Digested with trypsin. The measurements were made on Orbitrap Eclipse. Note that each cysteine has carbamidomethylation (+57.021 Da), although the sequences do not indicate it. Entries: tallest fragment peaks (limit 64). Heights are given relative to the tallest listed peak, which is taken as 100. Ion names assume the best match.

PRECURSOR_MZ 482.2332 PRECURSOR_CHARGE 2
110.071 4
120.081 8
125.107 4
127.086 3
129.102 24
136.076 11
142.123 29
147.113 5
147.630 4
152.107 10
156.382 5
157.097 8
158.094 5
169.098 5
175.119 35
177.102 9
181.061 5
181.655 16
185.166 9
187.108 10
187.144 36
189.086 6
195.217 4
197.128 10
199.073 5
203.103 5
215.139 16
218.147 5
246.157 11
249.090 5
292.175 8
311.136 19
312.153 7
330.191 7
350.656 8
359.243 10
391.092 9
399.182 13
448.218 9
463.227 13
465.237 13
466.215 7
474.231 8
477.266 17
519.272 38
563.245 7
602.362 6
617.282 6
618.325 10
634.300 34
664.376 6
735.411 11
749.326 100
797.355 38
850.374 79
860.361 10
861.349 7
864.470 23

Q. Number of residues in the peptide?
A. 8 amino acid residues.

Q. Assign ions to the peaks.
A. 175.119 -> y1; 246.157 -> y2; 359.243 -> y3; 519.272 -> y4; 634.300 -> y5; 749.326 -> y6; 850.374 -> y7; 215.139 -> b2; 158.094 -> y1-NH3; 197.128 -> b2-H2O; 312.153 -> b3-H2O; 187.144 -> a2; 391.092 -> internal DDC

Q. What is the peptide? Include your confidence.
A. LTDDCIAR - 0.99

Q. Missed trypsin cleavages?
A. No site was missed.